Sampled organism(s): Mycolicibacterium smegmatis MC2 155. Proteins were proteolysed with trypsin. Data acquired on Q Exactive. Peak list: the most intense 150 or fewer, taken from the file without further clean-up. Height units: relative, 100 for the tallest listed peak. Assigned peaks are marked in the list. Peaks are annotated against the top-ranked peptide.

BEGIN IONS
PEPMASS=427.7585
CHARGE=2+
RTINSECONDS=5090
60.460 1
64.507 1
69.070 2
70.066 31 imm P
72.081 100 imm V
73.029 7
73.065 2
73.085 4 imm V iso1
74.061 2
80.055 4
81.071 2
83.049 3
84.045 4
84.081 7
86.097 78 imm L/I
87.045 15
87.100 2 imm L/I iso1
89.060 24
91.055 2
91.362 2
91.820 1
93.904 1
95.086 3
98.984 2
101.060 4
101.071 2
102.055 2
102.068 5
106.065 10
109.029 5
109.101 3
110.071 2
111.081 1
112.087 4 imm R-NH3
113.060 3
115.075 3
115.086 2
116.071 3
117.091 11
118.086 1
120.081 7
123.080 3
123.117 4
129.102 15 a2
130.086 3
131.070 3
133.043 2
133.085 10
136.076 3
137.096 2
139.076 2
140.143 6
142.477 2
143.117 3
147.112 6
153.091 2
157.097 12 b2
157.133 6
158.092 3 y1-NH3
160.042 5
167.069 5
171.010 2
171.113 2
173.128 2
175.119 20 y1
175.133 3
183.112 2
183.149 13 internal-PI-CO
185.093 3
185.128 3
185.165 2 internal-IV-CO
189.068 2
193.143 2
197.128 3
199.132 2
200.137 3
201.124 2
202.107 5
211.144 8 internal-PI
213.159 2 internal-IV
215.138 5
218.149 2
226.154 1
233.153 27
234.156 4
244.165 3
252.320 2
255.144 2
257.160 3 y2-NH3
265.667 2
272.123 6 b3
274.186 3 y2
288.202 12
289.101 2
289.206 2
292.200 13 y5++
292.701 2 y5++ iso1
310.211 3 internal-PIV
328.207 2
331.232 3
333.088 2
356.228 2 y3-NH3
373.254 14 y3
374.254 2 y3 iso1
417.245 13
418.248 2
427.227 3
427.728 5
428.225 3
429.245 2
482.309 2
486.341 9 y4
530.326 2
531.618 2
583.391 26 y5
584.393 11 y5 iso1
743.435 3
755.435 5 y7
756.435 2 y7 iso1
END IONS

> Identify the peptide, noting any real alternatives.
- VGDPIVVR, probability 99%

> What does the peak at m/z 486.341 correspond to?
The signal at m/z 486.341 corresponds to y4, namely the last 4 residues (IVVR), charge 1+.

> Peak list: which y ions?
y1, y2, y3, y4, y5 and y7.